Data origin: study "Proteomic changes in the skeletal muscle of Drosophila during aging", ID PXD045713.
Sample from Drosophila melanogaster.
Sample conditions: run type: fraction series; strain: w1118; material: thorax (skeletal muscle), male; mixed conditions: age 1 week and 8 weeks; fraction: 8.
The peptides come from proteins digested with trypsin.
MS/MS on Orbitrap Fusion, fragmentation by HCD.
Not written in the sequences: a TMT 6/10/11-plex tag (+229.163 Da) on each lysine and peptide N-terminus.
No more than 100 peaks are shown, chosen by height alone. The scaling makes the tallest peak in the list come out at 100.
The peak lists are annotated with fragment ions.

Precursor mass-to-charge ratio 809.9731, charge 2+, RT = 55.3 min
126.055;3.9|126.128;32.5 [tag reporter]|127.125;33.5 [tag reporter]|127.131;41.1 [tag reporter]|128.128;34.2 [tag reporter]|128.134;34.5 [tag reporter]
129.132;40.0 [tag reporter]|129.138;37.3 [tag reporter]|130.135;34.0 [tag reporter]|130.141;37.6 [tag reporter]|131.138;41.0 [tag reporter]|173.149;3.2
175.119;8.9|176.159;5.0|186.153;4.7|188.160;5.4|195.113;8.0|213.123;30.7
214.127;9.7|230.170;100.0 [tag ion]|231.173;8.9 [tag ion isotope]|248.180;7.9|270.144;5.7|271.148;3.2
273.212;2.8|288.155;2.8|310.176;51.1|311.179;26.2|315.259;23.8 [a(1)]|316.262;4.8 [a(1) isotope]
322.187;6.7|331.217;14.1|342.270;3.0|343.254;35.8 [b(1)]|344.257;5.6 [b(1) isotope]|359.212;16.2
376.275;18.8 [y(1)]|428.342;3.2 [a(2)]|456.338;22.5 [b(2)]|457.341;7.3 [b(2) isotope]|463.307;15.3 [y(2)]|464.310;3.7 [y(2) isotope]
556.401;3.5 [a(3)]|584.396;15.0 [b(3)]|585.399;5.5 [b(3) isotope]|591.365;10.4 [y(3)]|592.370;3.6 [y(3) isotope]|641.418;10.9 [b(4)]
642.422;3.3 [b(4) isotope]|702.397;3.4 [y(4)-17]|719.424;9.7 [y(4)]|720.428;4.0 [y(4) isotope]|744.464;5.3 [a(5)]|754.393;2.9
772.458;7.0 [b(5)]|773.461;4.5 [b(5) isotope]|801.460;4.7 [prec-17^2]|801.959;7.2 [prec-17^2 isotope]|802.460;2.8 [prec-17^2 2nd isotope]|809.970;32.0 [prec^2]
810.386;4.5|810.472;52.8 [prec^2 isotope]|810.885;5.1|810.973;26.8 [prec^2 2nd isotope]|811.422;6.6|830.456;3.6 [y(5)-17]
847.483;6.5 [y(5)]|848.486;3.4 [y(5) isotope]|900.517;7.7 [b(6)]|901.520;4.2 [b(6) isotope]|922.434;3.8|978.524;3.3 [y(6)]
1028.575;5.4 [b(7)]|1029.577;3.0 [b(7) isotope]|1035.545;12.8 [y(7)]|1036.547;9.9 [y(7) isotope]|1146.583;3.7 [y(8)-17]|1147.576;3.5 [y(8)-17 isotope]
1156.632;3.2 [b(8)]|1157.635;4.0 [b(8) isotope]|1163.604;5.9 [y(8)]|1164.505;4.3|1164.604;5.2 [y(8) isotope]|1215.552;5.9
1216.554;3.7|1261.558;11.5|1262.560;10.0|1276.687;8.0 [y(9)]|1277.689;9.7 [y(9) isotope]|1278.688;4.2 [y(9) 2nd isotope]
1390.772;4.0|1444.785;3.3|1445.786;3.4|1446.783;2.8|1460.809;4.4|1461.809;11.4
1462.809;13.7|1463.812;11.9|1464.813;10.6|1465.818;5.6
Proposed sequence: ILQGMQQQSK, probability 99%
Formula: C64[13C]8H125N17[15N]2O20S
Calculated mass: 1617.9278 Da
Matched intensity: 73%
Bond coverage: 9 of 9
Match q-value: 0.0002
Protein's organism: Drosophila melanogaster